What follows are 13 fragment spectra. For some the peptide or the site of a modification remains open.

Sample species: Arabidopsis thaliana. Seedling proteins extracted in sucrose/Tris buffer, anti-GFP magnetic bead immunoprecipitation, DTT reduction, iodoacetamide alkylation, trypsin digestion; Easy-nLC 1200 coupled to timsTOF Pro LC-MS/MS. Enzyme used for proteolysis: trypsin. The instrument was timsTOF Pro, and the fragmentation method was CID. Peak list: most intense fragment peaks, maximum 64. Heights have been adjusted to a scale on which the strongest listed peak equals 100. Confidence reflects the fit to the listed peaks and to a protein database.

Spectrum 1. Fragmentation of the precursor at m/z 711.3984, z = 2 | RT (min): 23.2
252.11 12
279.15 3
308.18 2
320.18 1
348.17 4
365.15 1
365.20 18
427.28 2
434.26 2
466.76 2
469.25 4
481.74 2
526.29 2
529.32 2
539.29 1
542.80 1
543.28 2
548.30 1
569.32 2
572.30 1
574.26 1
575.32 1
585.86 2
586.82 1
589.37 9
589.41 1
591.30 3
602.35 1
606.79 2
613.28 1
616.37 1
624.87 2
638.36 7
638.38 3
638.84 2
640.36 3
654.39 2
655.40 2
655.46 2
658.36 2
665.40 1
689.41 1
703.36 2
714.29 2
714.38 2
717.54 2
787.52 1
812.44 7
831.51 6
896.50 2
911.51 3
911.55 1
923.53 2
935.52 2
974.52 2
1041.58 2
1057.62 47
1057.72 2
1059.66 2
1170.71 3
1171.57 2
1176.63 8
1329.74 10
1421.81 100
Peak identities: b2+ = 252.11, b3+ = 365.20, PENK internal = 469.25, b9++ = 539.29, y10++ = 585.86, y5+ = 589.37, b5+ = 591.30, b11++ = 638.36, y11++ = 654.39, y7+ = 831.51, y9+ = 1057.62, y10+ = 1170.71, b10+ = 1176.63, precursor+ = 1421.81
Putative peptide: (cam)-GHLPENKPFVVK (0.60); or GH(cam)LPENKPFVVK (0.20); or none of these (0.20)

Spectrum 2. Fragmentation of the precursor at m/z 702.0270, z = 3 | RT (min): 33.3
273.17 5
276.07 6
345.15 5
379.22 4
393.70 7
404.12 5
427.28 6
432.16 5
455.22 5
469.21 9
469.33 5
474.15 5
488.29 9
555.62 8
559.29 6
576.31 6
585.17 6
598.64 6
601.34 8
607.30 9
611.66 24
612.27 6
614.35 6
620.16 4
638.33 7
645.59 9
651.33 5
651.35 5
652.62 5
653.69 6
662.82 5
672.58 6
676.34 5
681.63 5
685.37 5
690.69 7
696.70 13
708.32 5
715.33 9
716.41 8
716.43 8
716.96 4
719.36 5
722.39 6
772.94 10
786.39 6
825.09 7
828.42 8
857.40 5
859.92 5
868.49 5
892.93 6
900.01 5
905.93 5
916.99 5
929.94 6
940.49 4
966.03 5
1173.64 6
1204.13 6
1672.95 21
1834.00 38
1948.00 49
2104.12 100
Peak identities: b3+ = 432.16, b10++ = 651.33, y11-NH3++ = 651.35, y6+ = 716.41, y13++ = 772.94, b6+ = 786.39, y15++ = 916.99, y8+ = 940.49, y10-NH3+ = 1173.64, y14+ = 1672.95, y16+ = 1948.00
Putative peptide: (cam)-VDC(cam)QLLQHLHSENKLGR (0.70); or VD(cam)C(cam)QLLQHLHSENKLGR (0.15); or none of these (0.15)

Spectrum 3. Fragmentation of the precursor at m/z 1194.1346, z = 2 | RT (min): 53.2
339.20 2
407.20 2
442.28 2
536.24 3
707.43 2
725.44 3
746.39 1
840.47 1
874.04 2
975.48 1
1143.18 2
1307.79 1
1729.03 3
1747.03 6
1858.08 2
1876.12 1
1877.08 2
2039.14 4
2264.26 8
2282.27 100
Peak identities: no assignments
Putative peptide: no reliable match

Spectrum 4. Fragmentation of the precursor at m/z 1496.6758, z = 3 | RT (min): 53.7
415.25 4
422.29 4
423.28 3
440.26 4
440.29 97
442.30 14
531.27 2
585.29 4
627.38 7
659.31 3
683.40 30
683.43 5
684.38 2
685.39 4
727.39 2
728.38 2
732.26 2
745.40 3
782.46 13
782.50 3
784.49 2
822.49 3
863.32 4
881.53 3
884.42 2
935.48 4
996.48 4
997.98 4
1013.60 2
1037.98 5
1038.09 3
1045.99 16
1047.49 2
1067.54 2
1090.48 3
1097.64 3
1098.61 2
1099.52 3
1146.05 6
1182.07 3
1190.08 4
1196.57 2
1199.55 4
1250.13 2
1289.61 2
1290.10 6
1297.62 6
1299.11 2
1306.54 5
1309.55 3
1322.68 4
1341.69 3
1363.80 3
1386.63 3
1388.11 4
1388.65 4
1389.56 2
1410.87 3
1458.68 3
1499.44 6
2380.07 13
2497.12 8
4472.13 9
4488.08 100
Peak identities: y4+ = 440.29, y6+ = 683.40, y7+ = 782.46, y8+ = 881.53, y18++ = 1045.99, y20++ = 1146.05, b11+ = 1196.57, y12-H2O+ = 1322.68, y26-NH3++ = 1458.68, b22-H2O+ = 2380.07
Putative peptide: LFALN(-nh3)GQPNEEDEDPLESESSIVYDDEEENSEVVGWPPVK (0.15); or LFALNGQPN(-nh3)EEDEDPLESESSIVYDDEEENSEVVGWPPVK (0.10); or LFALNGQ(-nh3)PNEEDEDPLESESSIVYDDEEENSEVVGWPPVK (0.10); or none of these (0.65)

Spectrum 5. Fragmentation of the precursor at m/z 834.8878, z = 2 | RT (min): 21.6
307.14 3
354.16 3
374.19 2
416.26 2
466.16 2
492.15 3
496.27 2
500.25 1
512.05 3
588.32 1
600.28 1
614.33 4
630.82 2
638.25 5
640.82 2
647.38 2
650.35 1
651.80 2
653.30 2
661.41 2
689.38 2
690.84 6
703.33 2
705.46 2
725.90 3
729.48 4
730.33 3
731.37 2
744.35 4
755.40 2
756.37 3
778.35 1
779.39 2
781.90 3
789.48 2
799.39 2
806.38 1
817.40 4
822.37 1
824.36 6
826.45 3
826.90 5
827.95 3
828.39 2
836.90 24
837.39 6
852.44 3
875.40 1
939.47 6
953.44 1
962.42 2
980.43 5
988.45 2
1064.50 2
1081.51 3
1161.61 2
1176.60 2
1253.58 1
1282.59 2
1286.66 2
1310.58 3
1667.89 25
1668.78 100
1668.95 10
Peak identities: y3+ = 416.26, y5+ = 588.32, y11-H2O++ = 630.82, b7+ = 730.33, y14++ = 806.38, y7+ = 852.44, y8+ = 939.47, b9-H2O+ = 962.42, b9+ = 980.43, precursor+ = 1668.78
Putative peptide: GTMTTTHSYTGDQRL (0.80); or none of these (0.20)

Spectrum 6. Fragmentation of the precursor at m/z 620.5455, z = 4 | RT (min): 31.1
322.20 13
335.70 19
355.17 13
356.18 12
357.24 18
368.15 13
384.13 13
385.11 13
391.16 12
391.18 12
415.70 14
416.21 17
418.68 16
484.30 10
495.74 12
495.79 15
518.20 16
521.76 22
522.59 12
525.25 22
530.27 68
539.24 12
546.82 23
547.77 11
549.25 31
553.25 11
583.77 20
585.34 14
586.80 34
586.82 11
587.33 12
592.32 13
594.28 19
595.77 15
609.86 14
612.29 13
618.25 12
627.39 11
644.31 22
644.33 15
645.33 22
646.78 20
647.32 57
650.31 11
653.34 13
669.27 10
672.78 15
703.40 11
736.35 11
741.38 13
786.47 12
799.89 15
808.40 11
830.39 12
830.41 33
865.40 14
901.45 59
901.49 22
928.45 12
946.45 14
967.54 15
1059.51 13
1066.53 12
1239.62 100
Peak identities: y6++ = 415.70, y10++ = 586.80, y11++ = 644.31, y5-NH3+ = 653.34, y6+ = 830.39, b8+ = 865.40, y7+ = 901.45, y9+ = 1059.51
Putative peptide: VGVHHYN(deam)GNNVDLGTAC(cam)GKYFR (0.65); or none of these (0.35)

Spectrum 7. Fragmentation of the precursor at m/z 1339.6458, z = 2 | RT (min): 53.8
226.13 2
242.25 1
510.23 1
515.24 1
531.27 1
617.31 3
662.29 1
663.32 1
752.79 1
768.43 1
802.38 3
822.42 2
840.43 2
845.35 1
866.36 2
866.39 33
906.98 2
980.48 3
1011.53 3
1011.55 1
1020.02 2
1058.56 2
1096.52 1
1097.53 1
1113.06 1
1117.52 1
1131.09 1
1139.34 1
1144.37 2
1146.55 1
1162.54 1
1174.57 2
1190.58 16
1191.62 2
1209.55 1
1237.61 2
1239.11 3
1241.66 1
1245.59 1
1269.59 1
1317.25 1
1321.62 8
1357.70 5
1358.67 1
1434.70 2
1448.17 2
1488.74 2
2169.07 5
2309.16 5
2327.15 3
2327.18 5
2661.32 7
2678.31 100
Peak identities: y4+ = 510.23, PQMSA internal = 515.24, b6+ = 617.31, b8+ = 802.38, y7+ = 866.39, b10+ = 1058.56, b11-H2O+ = 1097.53, y10+ = 1190.58, b23++ = 1237.61, y11+ = 1321.62, b13+ = 1357.70, y12+ = 1434.70, b14+ = 1488.74, b20+ = 2169.07, b22-H2O+ = 2309.16, b22+ = 2327.15, precursor+ = 2678.31
Putative peptide: IAATMENAQKGEIMPNIPQMSAFW (0.90)
Formula: C118H184N30O35S3; From protein: Maltose/maltodextrin-binding periplasmic protein (malE, P0AEX9); Residues the ladder does not order: I1-E6, N7-A8, Q9-K10, G11-E12, P15-I17, P18-M20, S21-A22

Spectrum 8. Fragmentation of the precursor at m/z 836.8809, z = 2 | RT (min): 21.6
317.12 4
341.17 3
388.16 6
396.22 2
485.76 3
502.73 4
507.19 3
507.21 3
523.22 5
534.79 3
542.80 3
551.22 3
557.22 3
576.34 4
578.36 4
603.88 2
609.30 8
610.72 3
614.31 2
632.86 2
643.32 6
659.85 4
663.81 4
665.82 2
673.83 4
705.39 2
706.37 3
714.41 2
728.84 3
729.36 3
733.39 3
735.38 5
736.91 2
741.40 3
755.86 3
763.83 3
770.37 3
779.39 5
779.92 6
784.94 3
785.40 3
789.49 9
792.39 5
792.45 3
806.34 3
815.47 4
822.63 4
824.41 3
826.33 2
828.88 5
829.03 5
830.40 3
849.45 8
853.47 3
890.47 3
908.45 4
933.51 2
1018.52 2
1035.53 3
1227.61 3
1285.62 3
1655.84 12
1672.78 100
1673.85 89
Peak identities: b5+ = 551.22, y5+ = 576.34, y11++ = 643.32, y6+ = 705.39, y13++ = 728.84, b14++ = 763.83, y14-H2O++ = 770.37, y8+ = 849.45, y9+ = 1035.53, y11+ = 1285.62
Putative peptide: DTGNYSWGSEATTRK (0.90)
Formula: C70H105N21O27; From protein: Small ribosomal subunit protein eS8z (RPS8A, Q93VG5); Residues the ladder does not order: D1-T2, G3-N4, G8-S9, A11-R14

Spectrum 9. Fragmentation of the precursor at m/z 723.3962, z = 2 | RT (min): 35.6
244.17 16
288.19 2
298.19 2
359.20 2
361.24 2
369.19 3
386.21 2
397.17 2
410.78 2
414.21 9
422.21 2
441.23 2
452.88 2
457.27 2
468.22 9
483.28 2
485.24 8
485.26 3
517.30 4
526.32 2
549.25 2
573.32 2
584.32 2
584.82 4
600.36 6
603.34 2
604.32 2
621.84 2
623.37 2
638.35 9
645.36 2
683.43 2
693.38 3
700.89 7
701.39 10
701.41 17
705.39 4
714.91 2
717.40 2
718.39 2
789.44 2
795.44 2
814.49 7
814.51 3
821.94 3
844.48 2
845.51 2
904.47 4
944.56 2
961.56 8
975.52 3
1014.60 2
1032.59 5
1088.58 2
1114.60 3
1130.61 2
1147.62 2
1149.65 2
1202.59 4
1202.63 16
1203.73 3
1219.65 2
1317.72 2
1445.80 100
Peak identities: y3+ = 359.20, a4+ = 386.21, b4+ = 414.21, b5+ = 485.24, y5-H2O+ = 584.32, y12++ = 638.35, y6+ = 701.41, y7+ = 814.49, y8+ = 961.56, y9+ = 1032.59, y10-NH3+ = 1130.61, y10+ = 1147.62, b11+ = 1202.63, precursor+ = 1445.80
Putative peptide: (cam)-LGADAFLVSRDPK (0.70); or none of these (0.30)

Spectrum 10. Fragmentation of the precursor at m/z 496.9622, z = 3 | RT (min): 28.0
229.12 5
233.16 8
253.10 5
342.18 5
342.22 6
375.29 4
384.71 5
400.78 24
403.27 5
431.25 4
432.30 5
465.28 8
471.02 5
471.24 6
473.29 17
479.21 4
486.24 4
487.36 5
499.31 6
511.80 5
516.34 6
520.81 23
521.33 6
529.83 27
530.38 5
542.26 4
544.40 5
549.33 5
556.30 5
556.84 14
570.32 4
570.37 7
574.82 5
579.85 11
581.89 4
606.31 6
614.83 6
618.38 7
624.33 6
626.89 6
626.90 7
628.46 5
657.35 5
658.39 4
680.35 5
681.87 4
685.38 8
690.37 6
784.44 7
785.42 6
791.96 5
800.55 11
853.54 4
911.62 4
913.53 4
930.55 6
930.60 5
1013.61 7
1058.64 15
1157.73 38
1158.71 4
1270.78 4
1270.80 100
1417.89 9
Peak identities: y11+++ = 473.29, y4+ = 487.36, y8-H2O++ = 520.81, y10-H2O++ = 626.89, y6+ = 800.55, y8+ = 1058.64, y10+ = 1270.78
Putative peptide: AFLVEEQK(cam)IVKK (0.25); or none of these (0.75)

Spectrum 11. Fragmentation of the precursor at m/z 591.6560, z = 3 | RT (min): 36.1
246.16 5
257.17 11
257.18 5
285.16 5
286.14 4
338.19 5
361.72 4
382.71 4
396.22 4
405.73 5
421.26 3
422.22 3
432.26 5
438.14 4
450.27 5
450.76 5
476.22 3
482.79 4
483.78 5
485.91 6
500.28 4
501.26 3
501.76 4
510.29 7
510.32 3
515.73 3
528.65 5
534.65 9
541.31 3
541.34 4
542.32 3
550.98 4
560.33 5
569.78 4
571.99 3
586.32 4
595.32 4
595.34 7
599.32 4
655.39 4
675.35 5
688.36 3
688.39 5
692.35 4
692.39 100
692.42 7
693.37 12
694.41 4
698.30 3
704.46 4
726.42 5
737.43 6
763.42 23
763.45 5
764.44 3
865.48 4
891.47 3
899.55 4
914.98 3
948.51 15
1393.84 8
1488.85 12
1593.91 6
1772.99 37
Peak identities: a2+ = 257.17, b2+ = 285.16, y5-NH3++ = 338.19, y3+ = 432.26, y9-H2O++ = 501.26, y9-NH3++ = 501.76, y14+++ = 534.65, b10++ = 541.31, y4+ = 595.32, b5+ = 655.39, y5-NH3+ = 675.35, y12++ = 688.39, y5+ = 692.39, b6-NH3+ = 737.43, y6+ = 763.42, b8-NH3+ = 865.48, y7+ = 891.47, y8+ = 948.51, y13+ = 1488.85, precursor+ = 1772.99
Putative peptide: (cam)-NLIKEVAGQAPYEKR (0.70); or none of these (0.30)

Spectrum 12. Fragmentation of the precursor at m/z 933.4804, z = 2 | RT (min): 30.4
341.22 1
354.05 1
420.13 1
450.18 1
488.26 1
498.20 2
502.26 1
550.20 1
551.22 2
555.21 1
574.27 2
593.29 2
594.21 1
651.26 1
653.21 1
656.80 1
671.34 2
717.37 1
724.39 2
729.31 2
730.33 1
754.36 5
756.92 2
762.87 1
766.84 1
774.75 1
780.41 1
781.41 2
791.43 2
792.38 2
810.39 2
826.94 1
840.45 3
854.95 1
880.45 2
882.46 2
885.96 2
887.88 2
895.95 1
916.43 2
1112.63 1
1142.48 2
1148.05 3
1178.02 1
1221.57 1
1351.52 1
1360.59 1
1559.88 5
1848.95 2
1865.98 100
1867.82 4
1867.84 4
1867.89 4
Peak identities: b5+ = 498.20, b6-H2O+ = 551.22, b7+ = 754.36, b12+ = 1221.57
Putative peptide: ASHDSAK(cam)PPGSEPILFR (0.30); or none of these (0.70)

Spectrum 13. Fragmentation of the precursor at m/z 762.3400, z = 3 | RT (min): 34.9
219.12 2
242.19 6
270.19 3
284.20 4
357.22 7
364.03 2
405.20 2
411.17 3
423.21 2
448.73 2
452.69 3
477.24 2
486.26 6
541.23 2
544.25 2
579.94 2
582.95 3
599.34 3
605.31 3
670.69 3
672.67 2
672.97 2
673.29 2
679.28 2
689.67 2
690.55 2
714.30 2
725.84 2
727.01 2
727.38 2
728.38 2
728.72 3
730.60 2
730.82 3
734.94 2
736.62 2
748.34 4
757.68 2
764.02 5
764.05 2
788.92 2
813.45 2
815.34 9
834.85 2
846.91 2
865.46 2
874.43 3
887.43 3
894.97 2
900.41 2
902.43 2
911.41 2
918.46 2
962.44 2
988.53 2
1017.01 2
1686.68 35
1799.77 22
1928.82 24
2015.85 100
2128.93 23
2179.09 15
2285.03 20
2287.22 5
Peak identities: a2+ = 242.19, b3+ = 357.22, b4+ = 486.26, y11++ = 714.30, y13++ = 815.34, y14-H2O++ = 834.85, b16++ = 911.41, y14+ = 1686.68, y15+ = 1799.77, y16+ = 1928.82, y17+ = 2015.85, y18+ = 2128.93, precursor+ = 2285.03
Putative peptide: (cam)-VISELGDSAFEDQC(cam)GRC(cam)ER (0.35); or none of these (0.65)